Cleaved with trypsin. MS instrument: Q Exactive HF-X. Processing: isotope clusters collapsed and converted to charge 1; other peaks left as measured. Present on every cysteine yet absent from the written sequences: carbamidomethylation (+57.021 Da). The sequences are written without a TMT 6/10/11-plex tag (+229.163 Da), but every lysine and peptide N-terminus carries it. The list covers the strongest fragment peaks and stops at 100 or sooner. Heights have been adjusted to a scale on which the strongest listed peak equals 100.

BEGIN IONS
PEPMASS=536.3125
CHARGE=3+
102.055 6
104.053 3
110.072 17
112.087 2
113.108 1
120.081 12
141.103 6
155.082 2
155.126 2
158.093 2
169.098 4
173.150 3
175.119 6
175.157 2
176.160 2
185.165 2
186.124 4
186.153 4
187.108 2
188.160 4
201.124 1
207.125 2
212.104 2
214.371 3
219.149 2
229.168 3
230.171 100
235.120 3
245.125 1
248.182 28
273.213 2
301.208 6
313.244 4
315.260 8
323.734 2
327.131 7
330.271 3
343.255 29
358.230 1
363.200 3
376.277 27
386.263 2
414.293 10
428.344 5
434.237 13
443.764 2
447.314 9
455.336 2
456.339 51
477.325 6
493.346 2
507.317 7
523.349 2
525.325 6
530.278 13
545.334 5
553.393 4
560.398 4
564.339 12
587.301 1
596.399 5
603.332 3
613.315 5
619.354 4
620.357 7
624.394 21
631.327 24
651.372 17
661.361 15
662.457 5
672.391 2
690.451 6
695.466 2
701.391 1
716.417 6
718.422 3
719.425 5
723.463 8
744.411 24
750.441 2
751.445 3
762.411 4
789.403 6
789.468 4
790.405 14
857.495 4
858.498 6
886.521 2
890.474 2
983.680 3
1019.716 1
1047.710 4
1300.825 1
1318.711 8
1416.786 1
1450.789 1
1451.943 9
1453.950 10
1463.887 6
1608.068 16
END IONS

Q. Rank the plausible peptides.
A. QGDTILVSGMK, probability 99%

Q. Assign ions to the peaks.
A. {"y1": 376.277, "y2": 507.317, "y3": 564.339, "y4": 651.372, "y5": 750.441, "b1": 358.230, "b3": 530.278, "b4": 631.327, "b5": 744.411, "b6": 857.495, "b4-H2O": 613.315, "a4": 603.332, "a5": 716.417, "immonium M": 104.053, "tag ion": 230.171}

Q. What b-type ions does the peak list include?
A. b1, b3, b4, b5 and b6.

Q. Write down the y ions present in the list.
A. y1, y2, y3, y4 and y5.